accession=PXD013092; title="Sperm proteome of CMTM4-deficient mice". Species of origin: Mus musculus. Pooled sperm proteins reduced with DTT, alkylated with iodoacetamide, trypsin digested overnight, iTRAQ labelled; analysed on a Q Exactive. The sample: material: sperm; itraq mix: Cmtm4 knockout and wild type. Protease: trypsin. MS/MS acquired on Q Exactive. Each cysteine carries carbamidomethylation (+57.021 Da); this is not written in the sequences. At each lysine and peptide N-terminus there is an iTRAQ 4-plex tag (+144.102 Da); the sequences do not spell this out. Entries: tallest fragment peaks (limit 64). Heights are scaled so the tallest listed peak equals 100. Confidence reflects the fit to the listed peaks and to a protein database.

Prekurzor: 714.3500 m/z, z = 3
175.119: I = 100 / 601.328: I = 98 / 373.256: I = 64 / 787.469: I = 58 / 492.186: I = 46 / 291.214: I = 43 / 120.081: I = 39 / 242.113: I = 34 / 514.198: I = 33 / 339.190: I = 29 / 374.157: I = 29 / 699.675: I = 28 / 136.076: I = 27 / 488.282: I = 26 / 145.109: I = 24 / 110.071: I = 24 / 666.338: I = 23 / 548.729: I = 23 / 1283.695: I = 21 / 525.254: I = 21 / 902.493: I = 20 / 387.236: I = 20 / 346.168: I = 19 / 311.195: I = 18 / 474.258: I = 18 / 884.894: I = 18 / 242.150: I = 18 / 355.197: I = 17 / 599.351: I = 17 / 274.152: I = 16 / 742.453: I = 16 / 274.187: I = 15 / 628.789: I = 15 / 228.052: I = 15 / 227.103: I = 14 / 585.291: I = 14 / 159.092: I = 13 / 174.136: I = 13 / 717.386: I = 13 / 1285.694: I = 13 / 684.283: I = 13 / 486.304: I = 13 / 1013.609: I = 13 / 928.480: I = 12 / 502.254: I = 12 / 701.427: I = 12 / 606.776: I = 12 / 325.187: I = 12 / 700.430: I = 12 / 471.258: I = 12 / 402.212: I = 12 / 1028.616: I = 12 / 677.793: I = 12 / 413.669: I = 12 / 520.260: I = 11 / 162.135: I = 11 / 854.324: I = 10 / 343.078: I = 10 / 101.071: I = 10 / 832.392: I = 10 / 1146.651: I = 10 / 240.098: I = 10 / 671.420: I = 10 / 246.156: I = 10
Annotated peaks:
m/z 175.12: y1 +R
m/z 274.19: y2 +V
m/z 373.26: y3 +V
m/z 488.28: y4 +D
m/z 700.43: y6 +VL
m/z 787.47: y7 +S
m/z 902.49: y8 +D
m/z 339.19: b2 +GH
m/z 502.25: b3 +Y
m/z 514.20: b8^2
m/z 677.79: b11^2 +LVD
m/z 884.89: b15^2
m/z 471.26: y4-17
m/z 585.29: b4-18
m/z 174.14: a1
m/z 311.20: a2
m/z 474.26: a3
m/z 110.07: immonium H
m/z 136.08: immonium Y
m/z 145.11: cleaved tag
Best candidate: GHYTEGAELVDSVLDVVR, carrying a potassium ion in place of a proton (+37.956 Da) at an undetermined site (0.90)
Precursor neutral mass: 2140.028 Da